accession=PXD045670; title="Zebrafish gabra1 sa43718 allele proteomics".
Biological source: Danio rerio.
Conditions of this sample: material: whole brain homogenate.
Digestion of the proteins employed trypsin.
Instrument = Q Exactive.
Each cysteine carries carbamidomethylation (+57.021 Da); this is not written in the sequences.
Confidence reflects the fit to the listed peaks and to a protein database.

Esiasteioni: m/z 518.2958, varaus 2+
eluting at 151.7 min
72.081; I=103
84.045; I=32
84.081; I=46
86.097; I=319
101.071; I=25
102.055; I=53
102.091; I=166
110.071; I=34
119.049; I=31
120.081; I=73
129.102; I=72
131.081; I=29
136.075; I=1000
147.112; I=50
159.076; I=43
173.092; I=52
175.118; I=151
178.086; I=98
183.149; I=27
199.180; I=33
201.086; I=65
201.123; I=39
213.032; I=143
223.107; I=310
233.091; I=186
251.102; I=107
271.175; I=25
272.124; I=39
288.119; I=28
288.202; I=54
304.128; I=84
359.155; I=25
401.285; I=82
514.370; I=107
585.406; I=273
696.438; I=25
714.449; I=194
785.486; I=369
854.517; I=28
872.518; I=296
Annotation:
ion	m/z
y(1) +R	175.118
y(2) +L	288.202
y(3) +L	401.285
y(4) +L	514.370
y(5) +A	585.406
y(6) +E	714.449
y(7) +A	785.486
y(8) +S	872.518
b(2) +YS	251.102
y(2)-NH3	271.175
y(6)-H2O	696.438
b(2)-H2O	233.091
b(3)-H2O	304.128
a(2)	223.107
internal-SA-CO	131.081
internal-SA	159.076
internal-AE-CO	173.092
internal-AE	201.086
internal-AEA	272.124
internal-SAE	288.119
internal-SAEA	359.155
immonium E-H2O	84.045
immonium L/I	86.097
immonium E	102.055
immonium Y	136.075
Shortlist: {"YSAEALLLR": "99%"}
Modifications: none | Explained intensity: 80% | Bonds covered: 8 of 8 | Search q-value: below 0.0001 | Protein's organism: Danio rerio | Order not shown by the fragments: none